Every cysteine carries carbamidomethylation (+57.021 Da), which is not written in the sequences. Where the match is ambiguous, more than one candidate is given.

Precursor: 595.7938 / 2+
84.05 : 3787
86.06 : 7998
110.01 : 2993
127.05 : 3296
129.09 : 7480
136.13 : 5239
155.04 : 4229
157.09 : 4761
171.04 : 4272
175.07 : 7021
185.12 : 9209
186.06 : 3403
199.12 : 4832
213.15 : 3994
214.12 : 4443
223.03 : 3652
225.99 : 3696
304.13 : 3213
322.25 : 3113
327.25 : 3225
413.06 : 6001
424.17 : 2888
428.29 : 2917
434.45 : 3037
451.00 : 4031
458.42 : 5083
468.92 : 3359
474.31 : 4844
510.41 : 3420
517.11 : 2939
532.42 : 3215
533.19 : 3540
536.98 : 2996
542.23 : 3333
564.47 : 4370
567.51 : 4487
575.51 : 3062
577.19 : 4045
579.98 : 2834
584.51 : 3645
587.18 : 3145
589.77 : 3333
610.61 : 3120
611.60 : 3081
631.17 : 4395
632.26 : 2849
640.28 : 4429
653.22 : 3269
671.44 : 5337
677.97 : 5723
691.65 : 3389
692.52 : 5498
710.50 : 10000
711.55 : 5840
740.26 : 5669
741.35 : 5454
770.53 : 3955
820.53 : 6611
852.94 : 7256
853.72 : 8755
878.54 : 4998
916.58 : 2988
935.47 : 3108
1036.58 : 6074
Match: GPTDQQLFER (confident)
Modifications: none
Intensity explained: 21%
Backbone bonds with an ion: 8 of 9
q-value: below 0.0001
Organism: Toxoplasma gondii
Observed mass: 1189.573 Da
Peaks accounted for: 86.06 = Imm-L/I | 127.05 = a2 | 155.04 = b2 | 175.07 = y1 | 304.13 = y2 | 564.47 = y4 | 567.51 = y9 2+ | 587.18 = precursor-H2O 2+ | 692.52 = y5 | 820.53 = y6 | 935.47 = y7 | 1036.58 = y8

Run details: Origin (species): Toxoplasma gondii. Digestion enzyme: trypsin. Instrument: Orbitrap Eclipse. Fragment m/z values are accurate only to about 0.5.